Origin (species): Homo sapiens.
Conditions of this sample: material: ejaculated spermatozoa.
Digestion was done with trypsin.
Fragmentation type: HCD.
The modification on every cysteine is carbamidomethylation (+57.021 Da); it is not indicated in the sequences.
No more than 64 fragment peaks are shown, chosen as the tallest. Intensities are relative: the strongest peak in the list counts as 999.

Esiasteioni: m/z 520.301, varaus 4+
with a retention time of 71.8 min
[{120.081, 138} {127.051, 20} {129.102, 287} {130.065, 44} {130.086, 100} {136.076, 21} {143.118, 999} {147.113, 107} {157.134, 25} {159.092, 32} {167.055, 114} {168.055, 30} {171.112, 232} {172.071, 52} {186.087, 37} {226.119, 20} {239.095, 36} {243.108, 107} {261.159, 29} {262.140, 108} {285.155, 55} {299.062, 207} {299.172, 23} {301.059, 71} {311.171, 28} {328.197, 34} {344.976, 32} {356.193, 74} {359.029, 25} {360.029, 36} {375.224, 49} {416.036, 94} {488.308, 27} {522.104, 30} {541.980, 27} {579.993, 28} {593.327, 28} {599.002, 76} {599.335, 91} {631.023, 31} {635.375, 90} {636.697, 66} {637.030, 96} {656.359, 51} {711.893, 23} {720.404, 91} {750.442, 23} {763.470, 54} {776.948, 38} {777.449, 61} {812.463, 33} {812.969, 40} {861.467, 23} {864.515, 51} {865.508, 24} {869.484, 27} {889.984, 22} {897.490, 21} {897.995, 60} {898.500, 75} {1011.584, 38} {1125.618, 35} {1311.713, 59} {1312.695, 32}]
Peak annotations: 143.118 a2, 129.102 y1-H2O, 171.112 b2, 120.081 F immonium, 262.140 y2, 243.108 internal GNA, 147.113 y1, 130.086 y1-NH3, 637.030 y16+++ M+1, 599.335 y15+++ M+1, 720.404 y11++, 635.375 y5, 599.002 y15+++, 898.500 y15++ M+1, 356.193 internal LGNA, 636.697 y16+++, 777.449 y12++ M+1, 897.995 y15++, 1311.713 y10, 285.155 internal LGN, 763.470 y6, 172.071 internal GN, 864.515 y7, 656.359 y10++, 375.224 y3, 812.969 y13++ M+1, 1011.584 y8, 776.948 y12++, 186.087 internal NA, 1125.618 y9, 812.463 y13++, 159.092 W immonium, 261.159 internal FL, 579.993 y14+++, 541.980 y13+++, 488.308 y4, 869.484 y14++, 750.442 b8-NH3, 711.893 y11-NH3++, 299.172 internal NAI
Assignment: GILGNAIKWNFTKFLIDK, 99%
Mods: none; Elemental formula: C100H156N24O24; Monoisotopic mass: 2077.1724 Da; Explained intensity: 78%; Protein's organism: Homo sapiens; Neutral mass: 2077.175 Da